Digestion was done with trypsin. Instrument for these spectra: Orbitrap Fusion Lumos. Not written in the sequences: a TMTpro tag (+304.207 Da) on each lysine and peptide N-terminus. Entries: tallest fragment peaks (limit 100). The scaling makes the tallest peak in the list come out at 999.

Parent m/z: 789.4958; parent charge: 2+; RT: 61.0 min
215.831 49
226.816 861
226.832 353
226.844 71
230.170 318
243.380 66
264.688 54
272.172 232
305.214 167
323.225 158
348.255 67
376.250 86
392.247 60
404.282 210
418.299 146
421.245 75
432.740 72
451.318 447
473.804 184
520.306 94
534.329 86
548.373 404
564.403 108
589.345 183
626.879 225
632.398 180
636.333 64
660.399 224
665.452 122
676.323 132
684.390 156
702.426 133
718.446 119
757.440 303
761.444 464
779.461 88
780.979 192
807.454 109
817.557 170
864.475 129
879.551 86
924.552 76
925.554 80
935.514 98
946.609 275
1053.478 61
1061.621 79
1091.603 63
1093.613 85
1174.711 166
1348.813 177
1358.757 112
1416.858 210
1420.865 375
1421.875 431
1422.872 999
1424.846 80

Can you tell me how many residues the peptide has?
The peptide is 8 residues long.

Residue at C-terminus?
That is lysine (K).

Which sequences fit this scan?
VIDELRPK
Certainty: confident
Other possibilities: none

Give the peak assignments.
305.21 → cleaved tag
404.28 → b1
451.32 → y1
473.80 → y5^2+
548.37 → y2
632.40 → b3
761.44 → b4
780.98 → p-NH3^2+
817.56 → y4
946.61 → y5
1061.62 → y6
1174.71 → y7
Looks chimeric with: SQSTVGAGDSM(+15.99)VGAMTLK, charge 3, m/z 788.75; its peaks: b2 520.31, y2 564.40, y3 665.45, b5 807.45, b6 864.48, y6 924.55, b7 935.51